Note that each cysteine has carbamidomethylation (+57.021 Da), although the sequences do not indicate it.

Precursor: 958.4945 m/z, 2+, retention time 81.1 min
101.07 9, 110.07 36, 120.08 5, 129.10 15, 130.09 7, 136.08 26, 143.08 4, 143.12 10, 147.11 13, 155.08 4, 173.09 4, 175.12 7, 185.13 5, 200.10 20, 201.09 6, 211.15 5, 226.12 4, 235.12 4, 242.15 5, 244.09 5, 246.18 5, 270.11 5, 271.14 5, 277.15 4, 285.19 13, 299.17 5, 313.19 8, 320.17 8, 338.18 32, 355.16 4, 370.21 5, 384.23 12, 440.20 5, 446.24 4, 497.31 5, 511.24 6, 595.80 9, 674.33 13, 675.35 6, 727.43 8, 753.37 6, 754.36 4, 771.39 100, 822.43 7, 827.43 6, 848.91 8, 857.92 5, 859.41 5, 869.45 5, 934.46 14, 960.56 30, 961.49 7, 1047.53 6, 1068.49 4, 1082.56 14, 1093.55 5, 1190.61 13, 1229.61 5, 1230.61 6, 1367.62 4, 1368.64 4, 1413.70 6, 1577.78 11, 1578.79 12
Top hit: AAGIQAGSNVLYPPMNAGGK - 0.90
PTMs: none | Elemental formula: C83H134N24O26S | Calculated monoisotopic mass: 1914.9622 Da | Matched intensity: 45% | Cleavages seen: 9 of 19 | Organism: Candida albicans | Precursor neutral mass: 1914.974 Da
Ion assignments: Imm-Q (101.07), y1-H2O (129.10), y1-NH3 (130.09), Imm-Y (136.08), b2 (143.08), y1 (147.11), b3 (200.10), internal AGI (242.15), a4 (285.19), internal GIQ (299.17), b4 (313.19), internal AGIQ (370.21), internal PPMN (440.20), y5 (446.24), internal PPMNA (511.24), y7 (674.33), y8-NH3 (754.36), y8 (771.39), b10 (869.45), y9 (934.46), y10 (1047.53)

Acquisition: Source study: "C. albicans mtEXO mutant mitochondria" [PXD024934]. The sample derives from Candida albicans. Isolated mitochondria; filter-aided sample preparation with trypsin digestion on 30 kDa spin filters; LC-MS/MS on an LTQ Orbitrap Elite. Cleavage enzyme: trypsin. Fragmentation by HCD; spectra measured on LTQ Orbitrap Elite.